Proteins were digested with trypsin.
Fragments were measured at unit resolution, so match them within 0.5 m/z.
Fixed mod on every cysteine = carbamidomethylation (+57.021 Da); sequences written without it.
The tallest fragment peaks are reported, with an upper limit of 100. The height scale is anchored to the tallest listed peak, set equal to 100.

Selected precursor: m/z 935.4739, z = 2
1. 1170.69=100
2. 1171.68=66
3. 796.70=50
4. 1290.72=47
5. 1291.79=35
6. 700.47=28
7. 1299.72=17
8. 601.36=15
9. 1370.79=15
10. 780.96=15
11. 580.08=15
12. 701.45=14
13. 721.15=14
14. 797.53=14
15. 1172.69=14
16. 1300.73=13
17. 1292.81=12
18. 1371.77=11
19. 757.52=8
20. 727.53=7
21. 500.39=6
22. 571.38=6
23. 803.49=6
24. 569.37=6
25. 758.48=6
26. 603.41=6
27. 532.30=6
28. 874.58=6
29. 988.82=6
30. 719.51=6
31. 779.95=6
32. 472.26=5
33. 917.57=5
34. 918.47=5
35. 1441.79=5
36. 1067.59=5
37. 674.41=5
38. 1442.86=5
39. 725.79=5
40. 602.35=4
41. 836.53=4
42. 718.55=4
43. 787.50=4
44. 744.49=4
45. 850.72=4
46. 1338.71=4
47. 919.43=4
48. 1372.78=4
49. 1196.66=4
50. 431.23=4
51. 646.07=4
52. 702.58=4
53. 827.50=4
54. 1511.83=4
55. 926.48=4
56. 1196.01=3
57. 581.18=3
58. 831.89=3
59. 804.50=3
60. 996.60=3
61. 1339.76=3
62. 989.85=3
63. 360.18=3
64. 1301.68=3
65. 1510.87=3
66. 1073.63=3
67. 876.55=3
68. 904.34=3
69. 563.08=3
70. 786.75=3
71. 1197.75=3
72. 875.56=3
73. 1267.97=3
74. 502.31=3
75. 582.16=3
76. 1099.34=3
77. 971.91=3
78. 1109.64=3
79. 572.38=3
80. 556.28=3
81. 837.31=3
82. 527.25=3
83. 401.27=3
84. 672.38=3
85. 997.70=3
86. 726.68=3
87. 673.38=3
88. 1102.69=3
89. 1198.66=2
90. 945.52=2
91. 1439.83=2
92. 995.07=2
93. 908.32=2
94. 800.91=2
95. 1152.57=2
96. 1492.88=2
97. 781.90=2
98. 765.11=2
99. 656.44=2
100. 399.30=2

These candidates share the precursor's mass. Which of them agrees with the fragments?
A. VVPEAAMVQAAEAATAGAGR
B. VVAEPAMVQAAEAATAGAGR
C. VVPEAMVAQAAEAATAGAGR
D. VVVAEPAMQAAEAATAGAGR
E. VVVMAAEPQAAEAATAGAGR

E, i.e. VVVMAAEPQAAEAATAGAGR. The b and y ions that match come to 20 for A, 21 for B, 21 for C, 21 for D and 27 for E.

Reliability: confident
Ion assignments: y5+ 431.23 | y6+ 532.30 | y7+ 603.41 | y8+ 674.41 | y9+ 803.49 | y10+ 874.58 | y11+ 945.52 | y12+ 1073.63 | y13+ 1170.69 | y14+ 1299.72 | y15+ 1370.79 | y16+ 1441.79 | b5+ 500.39 | b6+ 571.38 | b7+ 700.47 | b8+ 797.53 | b10+ 996.60 | b11+ 1067.59 | b12+ 1196.66 | b14+ 1338.71 | b15+ 1439.83 | b16+ 1510.87 | y8-H2O+ 656.44 | b16-H2O+ 1492.88 | a4+ 401.27 | a7+ 672.38 | b6+ 13C 572.38 | b7+ 13C 701.45 | y9+ 13C 804.50 | y10+ 13C 875.56 | b10+ 13C 997.70 | y13+ 13C 1171.68 | b12+ 13C 1197.75 | y14+ 13C 1300.73 | b14+ 13C 1339.76 | y15+ 13C 1371.77 | y16+ 13C 1442.86 | b16+ 13C 1511.83